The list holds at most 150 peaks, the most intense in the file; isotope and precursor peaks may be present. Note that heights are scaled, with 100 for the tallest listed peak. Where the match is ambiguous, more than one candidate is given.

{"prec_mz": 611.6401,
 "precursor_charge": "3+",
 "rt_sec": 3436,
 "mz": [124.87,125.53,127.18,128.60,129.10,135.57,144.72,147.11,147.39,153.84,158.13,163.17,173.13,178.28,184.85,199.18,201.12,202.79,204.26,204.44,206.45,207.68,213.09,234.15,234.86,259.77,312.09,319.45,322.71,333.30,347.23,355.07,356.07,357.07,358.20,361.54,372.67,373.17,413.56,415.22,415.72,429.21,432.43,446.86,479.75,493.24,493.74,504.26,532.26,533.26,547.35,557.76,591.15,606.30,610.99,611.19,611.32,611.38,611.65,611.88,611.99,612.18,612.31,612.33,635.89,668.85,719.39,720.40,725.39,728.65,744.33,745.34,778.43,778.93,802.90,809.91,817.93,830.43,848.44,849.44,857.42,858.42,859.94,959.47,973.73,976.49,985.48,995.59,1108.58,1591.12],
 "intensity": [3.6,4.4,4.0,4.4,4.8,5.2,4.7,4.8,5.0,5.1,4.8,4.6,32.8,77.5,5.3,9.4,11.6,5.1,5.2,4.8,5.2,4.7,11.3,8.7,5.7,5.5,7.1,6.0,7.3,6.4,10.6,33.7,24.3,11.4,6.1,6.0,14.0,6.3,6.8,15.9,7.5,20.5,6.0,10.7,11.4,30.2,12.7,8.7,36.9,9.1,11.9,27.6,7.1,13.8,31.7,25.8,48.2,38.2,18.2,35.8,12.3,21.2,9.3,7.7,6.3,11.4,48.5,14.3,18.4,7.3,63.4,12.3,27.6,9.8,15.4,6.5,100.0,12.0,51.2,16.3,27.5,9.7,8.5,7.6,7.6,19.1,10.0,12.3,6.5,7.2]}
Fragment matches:
* 147.11 = y1 +K
* 234.15 = y2 +S
* 347.23 = y3 +L
* 547.35 = y5 +TV
* 719.39 = y7 +GD
* 848.44 = y8 +E
* 976.49 = y9 +Q
* 532.26 = b4
* 744.33 = b6 +PD
* 372.67 = b6^2
* 857.42 = b7 +L
* 429.21 = b7^2
* 985.48 = b8 +Q
* 493.24 = b8^2
* 557.76 = b9^2 +E
* 129.10 = y1-H2O
* 830.43 = y8-H2O
* 959.47 = y9-NH3
* 479.75 = y9-H2O^2
* 504.26 = a4
* 173.13 = int TV-CO
* 201.12 = int TV
* 213.09 = int PD
* 373.17 = int GDTV
* 493.74 = b8^2+i
* 533.26 = b4+i
* 720.40 = y7+i
* 745.34 = b6+i
* 849.44 = y8+i
* 858.42 = b7+i
Possible identities:
#1 DRM(ox)LPDLQEGDTVLSK	99%
Mods: oxidation on M3; Chemical formula: C76H129N21O29S; Bond coverage: 9 of 15; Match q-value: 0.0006; Protein match: DNA topoisomerase 1 (topA, P39814)

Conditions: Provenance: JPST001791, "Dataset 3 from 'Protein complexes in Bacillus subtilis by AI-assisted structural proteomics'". The analysed material came from Bacillus subtilis subsp. subtilis str. 168. The sample: strain: 168; material: cells, soluble proteome; treatment: in-cell crosslinking with DSSO; extract: crosslinked peptides enriched by cation exchange and size exclusion chromatography. Protein cleavage by trypsin. Instrument for these spectra: Orbitrap Fusion Lumos.